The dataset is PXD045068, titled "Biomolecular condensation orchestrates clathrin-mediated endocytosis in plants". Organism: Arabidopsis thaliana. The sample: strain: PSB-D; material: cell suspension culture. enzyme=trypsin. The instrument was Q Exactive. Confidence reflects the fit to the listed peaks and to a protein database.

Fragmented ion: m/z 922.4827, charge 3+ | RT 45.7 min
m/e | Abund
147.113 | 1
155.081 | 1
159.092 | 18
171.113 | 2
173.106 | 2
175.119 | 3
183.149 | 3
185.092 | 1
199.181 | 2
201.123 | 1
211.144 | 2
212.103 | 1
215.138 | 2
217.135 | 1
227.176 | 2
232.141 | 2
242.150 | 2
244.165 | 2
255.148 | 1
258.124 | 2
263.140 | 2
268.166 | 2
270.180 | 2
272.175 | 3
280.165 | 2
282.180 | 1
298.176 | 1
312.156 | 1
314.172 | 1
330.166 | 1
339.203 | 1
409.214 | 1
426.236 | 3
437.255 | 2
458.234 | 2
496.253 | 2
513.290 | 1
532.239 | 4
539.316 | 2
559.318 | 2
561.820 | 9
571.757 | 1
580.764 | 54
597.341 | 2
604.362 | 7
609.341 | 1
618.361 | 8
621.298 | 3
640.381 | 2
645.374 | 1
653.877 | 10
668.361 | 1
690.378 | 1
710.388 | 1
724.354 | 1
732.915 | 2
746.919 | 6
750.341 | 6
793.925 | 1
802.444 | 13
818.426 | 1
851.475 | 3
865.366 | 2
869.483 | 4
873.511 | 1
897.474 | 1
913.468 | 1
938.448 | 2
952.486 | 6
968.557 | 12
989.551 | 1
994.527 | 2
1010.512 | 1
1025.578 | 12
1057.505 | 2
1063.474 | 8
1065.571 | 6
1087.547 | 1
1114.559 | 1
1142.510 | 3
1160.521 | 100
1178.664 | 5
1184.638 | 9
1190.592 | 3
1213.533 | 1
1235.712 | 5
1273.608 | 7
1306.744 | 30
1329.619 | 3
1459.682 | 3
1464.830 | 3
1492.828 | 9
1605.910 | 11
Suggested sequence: ILLGHTSFVGPLAWIPPTDEYPEGR - 99%
Modifications: none
Molecular formula: C130H193N31O36
Monoisotopic mass: 2764.4225 Da
Mass error: +1.4 ppm
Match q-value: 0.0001
Precursor neutral mass: 2764.426 Da
Peak annotations: 155.081 = int(GP), 159.092 = imm(W), 171.113 = int(LG), 175.119 = y1, 183.149 = int(PL-CO), 199.181 = a2, 211.144 = int(PL), 227.176 = b2, 232.141 = y2, 258.124 = int(AW), 268.166 = int(GPL), 282.180 = int(PLA), 339.203 = int(GPLA), 426.236 = b8-H2O^2, 458.234 = y4, 513.290 = b10^2, 532.239 = y9^2, 561.820 = b11^2, 571.757 = y10-H2O^2, 580.764 = y10^2, 618.361 = b12^2, 621.298 = y5, 653.877 = b13^2, 746.919 = b14^2, 750.341 = y6, 851.475 = b8-H2O, 865.366 = y7, 869.483 = b8, 968.557 = b9, 1025.578 = b10, 1057.505 = y19-NH3^2, 1063.474 = y9, 1142.510 = y10-H2O, 1160.521 = y10, 1235.712 = b12, 1273.608 = y11, 1306.744 = b13, 1459.682 = y12, 1464.830 = a14, 1492.828 = b14, 1605.910 = b15